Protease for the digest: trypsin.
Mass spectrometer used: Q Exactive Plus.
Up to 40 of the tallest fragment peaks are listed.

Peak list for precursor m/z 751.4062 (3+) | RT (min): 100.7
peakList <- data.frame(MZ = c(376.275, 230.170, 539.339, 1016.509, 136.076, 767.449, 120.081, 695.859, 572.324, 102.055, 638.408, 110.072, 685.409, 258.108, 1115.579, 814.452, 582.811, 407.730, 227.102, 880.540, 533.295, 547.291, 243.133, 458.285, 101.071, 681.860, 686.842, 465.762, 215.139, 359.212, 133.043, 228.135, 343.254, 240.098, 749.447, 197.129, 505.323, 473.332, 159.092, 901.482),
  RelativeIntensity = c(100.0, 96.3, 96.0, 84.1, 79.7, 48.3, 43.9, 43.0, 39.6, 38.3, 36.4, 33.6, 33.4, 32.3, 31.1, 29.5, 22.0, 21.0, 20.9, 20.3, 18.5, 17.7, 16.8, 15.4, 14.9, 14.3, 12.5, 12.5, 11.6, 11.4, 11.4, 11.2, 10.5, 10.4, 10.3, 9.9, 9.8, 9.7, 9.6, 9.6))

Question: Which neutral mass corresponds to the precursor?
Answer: It comes to 2251.197 Da, via (m/z − 1.00728) × 3.

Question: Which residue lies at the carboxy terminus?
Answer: K, that is, lysine.

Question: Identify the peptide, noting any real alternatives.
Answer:
#1 (tmt)-EVNLESDVQEIEVYK(tmt) 99%

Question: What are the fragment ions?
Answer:
y1	376.275
y2	539.339
y3	638.408
y4	767.449
y5	880.540
b1	359.212
b2	458.285
b3	572.324
b4	685.409
b5	814.452
b6	901.482
b7	1016.509
b8	1115.579
int. LE-CO	215.139
int. NL	228.135
int. QE-H2O	240.098
int. LE	243.133
int. QE	258.108
immonium Q	101.071
immonium E	102.055
immonium Y	136.076
cleaved tag	230.170

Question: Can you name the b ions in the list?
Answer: b1, b2, b3, b4, b5, b6, b7 and b8.